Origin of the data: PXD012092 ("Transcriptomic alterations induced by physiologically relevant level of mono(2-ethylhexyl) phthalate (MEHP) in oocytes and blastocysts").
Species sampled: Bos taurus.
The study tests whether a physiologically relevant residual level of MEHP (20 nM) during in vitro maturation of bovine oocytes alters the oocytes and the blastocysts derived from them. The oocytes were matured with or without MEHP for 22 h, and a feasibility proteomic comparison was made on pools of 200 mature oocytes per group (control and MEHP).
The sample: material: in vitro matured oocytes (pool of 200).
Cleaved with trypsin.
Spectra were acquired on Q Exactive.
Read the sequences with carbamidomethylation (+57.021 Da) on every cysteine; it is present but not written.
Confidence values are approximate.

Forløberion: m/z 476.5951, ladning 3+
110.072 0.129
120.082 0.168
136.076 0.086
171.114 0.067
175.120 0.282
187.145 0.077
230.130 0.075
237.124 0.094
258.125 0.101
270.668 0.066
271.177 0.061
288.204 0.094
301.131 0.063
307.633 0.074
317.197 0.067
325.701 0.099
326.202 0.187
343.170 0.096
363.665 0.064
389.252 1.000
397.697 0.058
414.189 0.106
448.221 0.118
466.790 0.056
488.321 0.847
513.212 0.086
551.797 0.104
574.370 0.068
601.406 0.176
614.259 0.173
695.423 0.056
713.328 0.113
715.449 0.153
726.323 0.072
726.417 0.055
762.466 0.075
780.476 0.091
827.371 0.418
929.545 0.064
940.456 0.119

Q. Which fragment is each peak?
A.
389.252	y3
488.321	y4
827.371	b7
175.120	y1
601.406	y5
614.259	b5
715.449	y6
110.072	imm(H)
940.456	b8
713.328	b6
414.189	b7(2+)
288.204	y2
513.212	int(PYHD)
136.076	imm(Y)
307.633	b5(2+)
726.323	int(PYHDVN)
171.114	a2
929.545	y8
301.131	int(YH)
271.177	y2-NH3

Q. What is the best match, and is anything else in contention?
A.
* TPYHDVNIVTIR 0.99